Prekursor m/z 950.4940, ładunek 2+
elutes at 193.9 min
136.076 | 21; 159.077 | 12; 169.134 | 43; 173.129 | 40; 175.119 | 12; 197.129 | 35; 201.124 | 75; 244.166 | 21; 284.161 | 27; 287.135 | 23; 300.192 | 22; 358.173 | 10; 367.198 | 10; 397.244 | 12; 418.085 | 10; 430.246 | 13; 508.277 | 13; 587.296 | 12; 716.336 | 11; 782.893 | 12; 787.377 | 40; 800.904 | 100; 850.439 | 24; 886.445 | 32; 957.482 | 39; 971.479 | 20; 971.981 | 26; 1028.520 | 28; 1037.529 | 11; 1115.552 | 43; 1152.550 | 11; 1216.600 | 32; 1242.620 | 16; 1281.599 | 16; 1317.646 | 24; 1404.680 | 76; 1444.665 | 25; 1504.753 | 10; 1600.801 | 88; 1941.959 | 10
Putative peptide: SIVPVSTTSAAVAEAIC[Nethylmaleimide]R
ID confidence: firm, 99%
Modified residues: N-ethylmaleimide on C17 | Formula: C81H138N22O28S | Monoisotopic mass: 1898.9772 Da | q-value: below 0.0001 | Precursor neutral mass: 1898.973 Da | Order taken from the database: S1-I2, A15-C17
Fragment assignments: internal SA = 159.08, internal VP-CO = 169.13, a2 = 173.13, y1 = 175.12, internal VP = 197.13, b2 = 201.12, internal PVS = 284.16, b3 = 300.19, b4 = 397.24, y4 = 587.30, y5 = 716.34, y6 = 787.38, y15²⁺ = 800.90, y16²⁺ = 850.44, y7 = 886.45, y8 = 957.48, y9 = 1028.52, y10 = 1115.55, y11 = 1216.60, y12 = 1317.65, y13 = 1404.68, y15 = 1600.80

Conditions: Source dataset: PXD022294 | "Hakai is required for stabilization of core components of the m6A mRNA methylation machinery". The origin of the sample is Drosophila melanogaster. Recorded for this sample: strain: S2R+; material: cells; genotype: control knockdown (lacZ dsRNA). Digestion was done with trypsin. Instrument used: Q Exactive Plus. Fragmentation used: HCD.